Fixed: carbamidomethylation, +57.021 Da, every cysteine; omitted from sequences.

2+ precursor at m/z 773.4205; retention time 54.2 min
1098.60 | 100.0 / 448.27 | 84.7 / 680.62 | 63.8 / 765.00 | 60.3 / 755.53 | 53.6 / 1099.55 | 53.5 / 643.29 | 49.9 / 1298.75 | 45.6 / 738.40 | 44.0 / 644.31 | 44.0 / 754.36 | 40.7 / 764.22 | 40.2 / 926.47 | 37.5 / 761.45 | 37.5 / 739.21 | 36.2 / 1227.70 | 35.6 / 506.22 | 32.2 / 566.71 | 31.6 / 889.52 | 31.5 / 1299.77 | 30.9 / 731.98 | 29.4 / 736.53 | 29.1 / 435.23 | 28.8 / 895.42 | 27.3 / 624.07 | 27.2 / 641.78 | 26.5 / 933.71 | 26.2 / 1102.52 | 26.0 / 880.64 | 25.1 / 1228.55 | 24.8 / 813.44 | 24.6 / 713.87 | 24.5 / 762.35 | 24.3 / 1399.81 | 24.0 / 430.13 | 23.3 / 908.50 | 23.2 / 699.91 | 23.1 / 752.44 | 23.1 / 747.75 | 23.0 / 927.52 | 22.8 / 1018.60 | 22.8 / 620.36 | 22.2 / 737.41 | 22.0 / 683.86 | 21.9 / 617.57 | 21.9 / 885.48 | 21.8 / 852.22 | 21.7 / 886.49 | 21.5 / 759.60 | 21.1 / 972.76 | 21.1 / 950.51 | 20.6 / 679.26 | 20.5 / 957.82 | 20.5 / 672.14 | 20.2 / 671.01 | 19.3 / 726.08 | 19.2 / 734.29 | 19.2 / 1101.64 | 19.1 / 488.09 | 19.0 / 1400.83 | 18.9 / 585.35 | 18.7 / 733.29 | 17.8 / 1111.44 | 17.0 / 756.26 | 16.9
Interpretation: SVIDLERIGDEATK (confident, 99%)
PTMs: none
Share of listed intensity explained: 39%
Bonds covered: 10 of 13
Peak identities: 448.27 -> y4, 620.36 -> y6, 624.07 -> y11(2+), 680.62 -> y12(2+), 733.29 -> y7, 764.22 -> prec-H2O(2+), 813.44 -> b7, 889.52 -> y8, 908.50 -> b8-H2O, 926.47 -> b8, 927.52 -> b8 13C, 1018.60 -> y9, 1098.60 -> b10, 1099.55 -> b10 13C, 1227.70 -> b11, 1228.55 -> b11 13C, 1298.75 -> b12, 1299.77 -> b12 13C, 1399.81 -> b13, 1400.83 -> b13 13C

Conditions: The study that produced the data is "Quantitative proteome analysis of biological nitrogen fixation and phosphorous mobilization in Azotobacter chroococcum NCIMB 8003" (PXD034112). Sample details: organism: Azotobacter chroococcum; strain: NCIMB 8003; material: cells. The digest was prepared with trypsin. Fragmentation was carried out by CID, with Orbitrap Fusion as the instrument. Low-resolution MS/MS; allow 0.5 m/z on fragment masses.